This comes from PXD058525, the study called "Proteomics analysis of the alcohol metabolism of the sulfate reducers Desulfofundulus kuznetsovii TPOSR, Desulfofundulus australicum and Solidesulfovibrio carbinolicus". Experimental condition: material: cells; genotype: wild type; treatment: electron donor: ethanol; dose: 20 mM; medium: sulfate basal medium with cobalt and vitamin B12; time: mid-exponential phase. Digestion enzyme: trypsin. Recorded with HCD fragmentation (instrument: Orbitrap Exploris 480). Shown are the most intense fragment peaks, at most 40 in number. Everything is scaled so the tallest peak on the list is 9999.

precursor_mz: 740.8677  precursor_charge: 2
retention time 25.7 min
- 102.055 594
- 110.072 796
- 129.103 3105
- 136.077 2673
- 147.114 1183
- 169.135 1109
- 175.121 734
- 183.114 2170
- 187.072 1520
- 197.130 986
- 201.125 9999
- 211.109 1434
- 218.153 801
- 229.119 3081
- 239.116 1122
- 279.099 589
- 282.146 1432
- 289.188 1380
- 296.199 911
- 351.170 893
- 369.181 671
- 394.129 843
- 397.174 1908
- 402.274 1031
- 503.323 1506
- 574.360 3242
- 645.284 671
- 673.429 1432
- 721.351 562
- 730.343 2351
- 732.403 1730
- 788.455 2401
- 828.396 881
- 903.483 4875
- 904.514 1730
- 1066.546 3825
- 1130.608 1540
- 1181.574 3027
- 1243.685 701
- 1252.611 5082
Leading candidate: EVADYDDVATLAAK
How sure: 99%
Modified residues: none
Elemental formula: C64H101N15O25
Calculated monoisotopic mass: 1479.7093 Da
Protein: Histidine kinase (C3Y92_18395, A0A4P6I4Z7)
Position in protein: 60-73
Neutral mass: 1479.721 Da
Stretches of unproven order: E1-V2
Marked peaks: a1 at 102.055, y1-H2O at 129.103, Y immonium at 136.077, y1 at 147.114, int. AD at 187.072, a2 at 201.125, b2-H2O at 211.109, y2 at 218.153, b2 at 229.119, int. DY at 279.099, b3-H2O at 282.146, y3 at 289.188, int. DYD at 394.129, b4-H2O at 397.174, y4 at 402.274, y5 at 503.323, y6 at 574.360, y7 at 673.429, y8 at 788.455, y9 at 903.483, y10 at 1066.546, y11 at 1181.574, y12 at 1252.611